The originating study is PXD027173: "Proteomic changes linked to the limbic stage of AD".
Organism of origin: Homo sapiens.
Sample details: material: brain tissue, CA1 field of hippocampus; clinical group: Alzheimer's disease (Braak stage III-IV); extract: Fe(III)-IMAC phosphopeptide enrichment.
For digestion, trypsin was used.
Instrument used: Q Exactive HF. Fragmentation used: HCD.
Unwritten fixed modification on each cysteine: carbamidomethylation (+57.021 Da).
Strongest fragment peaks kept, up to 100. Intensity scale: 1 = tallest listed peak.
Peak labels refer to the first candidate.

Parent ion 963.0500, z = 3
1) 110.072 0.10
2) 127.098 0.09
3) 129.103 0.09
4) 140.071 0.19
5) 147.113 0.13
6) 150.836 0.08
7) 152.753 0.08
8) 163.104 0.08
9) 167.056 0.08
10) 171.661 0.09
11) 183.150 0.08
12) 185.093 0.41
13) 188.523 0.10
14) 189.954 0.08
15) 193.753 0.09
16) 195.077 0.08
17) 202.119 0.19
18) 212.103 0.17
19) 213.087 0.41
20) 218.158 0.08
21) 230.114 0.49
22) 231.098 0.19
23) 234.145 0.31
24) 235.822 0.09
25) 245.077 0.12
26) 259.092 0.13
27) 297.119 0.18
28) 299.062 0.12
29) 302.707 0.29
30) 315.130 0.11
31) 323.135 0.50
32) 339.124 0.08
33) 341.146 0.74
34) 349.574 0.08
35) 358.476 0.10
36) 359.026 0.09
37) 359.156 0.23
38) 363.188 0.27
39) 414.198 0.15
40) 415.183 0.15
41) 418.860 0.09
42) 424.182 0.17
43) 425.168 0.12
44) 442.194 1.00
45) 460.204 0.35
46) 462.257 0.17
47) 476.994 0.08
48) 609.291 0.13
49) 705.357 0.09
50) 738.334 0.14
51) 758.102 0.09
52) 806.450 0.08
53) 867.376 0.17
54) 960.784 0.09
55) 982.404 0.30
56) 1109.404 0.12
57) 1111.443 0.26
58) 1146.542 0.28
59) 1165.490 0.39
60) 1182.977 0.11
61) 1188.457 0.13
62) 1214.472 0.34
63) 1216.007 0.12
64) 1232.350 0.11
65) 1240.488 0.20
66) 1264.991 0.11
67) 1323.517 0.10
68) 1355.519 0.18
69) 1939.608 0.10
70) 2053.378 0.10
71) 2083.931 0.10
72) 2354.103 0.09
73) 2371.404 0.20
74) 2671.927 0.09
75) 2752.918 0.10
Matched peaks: 147.113 y(1) | 234.145 y(2) | 363.188 y(3) | 462.257 y(4) | 609.291 y(5) | 738.334 y(6) | 867.376 y(7) | 982.404 y(8) | 1111.443 y(9) | 1240.488 y(10) | 1355.519 y(11) | 1109.404 y(18)^2 | 1214.472 y(20)^2 | 1264.991 y(21)^2 | 231.098 b(2) | 359.156 b(3) | 460.204 b(4) | 129.103 y(1)-H2O | 1165.490 y(20)-H3PO4^2 | 1216.007 y(21)-H3PO4^2 | 213.087 b(2)-H2O | 341.146 b(3)-H2O | 442.194 b(4)-H2O | 202.119 internal TQ-CO | 212.103 internal TQ-H2O | 230.114 internal TQ | 245.077 internal ED | 259.092 internal EE | 110.072 imm H
Assignment: ETQTPLATHQS(+79.97)EEDEEDEEM(+15.99)VESK [65%] or ETQTPLAT(+79.97)HQSEEDEEDEEM(+15.99)VESK [30%]
These differ only in where the modification sits.